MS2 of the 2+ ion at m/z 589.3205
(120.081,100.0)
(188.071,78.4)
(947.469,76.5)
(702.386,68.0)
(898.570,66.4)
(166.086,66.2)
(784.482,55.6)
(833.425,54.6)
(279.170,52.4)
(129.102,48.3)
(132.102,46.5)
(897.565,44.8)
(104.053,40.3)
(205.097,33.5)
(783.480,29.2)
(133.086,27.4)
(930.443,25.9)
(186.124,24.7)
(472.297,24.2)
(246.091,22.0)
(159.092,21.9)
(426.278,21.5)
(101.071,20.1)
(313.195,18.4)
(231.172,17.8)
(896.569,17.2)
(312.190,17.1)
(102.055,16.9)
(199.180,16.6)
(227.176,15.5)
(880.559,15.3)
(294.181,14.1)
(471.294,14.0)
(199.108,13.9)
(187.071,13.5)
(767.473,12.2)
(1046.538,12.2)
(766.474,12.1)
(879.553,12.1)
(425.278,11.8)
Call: KSIMELMNVL
Certainty: 90%
PTMs: none
Molecular formula: C51H92N12O15S2
Calculated mass: 1176.6247 Da
Precursor error: +1.5 ppm
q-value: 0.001
Explained peaks: 102.055 = E immonium; 104.053 = M immonium; 132.102 = y1; 199.108 = b2-NH3; 231.172 = y2; 312.190 = b3-NH3; 702.386 = b6; 833.425 = b7; 930.443 = b8-NH3; 947.469 = b8; 1046.538 = b9

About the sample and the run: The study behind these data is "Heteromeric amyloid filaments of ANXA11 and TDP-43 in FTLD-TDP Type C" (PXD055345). The sample derives from Homo sapiens. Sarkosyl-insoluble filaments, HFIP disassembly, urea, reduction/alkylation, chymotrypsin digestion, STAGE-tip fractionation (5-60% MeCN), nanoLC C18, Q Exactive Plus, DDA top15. Recorded for this sample: material: prefrontal cortex, sarkosyl-insoluble filament extract; clinical group: FTLD-TDP type C; extract: sarkosyl-insoluble, chymotrypsin digest; fraction: 3. Proteins were digested with chymotrypsin. Fragment spectra were generated by HCD and measured on Q Exactive Plus.